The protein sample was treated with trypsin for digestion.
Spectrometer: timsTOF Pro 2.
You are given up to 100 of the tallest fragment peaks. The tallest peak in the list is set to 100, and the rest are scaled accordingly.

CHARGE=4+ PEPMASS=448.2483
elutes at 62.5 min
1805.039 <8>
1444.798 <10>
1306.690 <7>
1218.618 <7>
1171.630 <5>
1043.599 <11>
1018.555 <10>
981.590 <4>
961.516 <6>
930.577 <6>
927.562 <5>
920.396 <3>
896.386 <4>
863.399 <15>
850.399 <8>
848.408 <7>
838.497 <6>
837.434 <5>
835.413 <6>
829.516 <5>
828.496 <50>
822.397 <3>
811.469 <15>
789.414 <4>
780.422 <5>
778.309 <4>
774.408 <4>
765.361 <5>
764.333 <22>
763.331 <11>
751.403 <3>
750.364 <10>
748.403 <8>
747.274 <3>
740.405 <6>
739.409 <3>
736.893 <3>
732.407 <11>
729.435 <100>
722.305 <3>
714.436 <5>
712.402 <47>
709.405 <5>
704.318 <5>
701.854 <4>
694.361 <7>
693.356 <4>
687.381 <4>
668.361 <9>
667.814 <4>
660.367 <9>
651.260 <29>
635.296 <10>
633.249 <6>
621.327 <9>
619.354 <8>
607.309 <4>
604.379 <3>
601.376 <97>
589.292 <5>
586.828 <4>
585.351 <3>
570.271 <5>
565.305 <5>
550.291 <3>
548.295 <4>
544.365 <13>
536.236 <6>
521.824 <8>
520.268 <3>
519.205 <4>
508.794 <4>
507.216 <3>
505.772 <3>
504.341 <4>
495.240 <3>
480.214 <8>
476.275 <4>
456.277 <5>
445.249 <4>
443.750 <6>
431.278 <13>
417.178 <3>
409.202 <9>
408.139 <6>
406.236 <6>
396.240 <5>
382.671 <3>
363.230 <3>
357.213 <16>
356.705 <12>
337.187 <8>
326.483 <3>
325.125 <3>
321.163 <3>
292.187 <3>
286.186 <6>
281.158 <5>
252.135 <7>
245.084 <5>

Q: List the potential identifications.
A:
1. VLDKYEDVVQGLQKR, very high, 99%

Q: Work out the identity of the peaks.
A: 286.186 y2-NH3, 356.705 y6-NH3++, 357.213 internal LDK, 406.236 y7-NH3++, 408.139 internal YED, 431.278 y3, 443.750 precursor-H2O++++, 456.277 b4, 536.236 internal DKYE, 544.365 y4, 601.376 y5, 619.354 b5, 712.402 y6-NH3, 729.435 y6, 780.422 y13-H2O++, 789.414 y13++, 811.469 y7-NH3, 828.496 y7, 835.413 a7, 837.434 y14-NH3++, 863.399 b7, 927.562 y8, 1171.630 y10, 1444.798 y12-H2O

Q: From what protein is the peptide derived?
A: Periplakin (PPL, O60437), residues 370 to 384.

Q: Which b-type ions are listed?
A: b4, b5 and b7.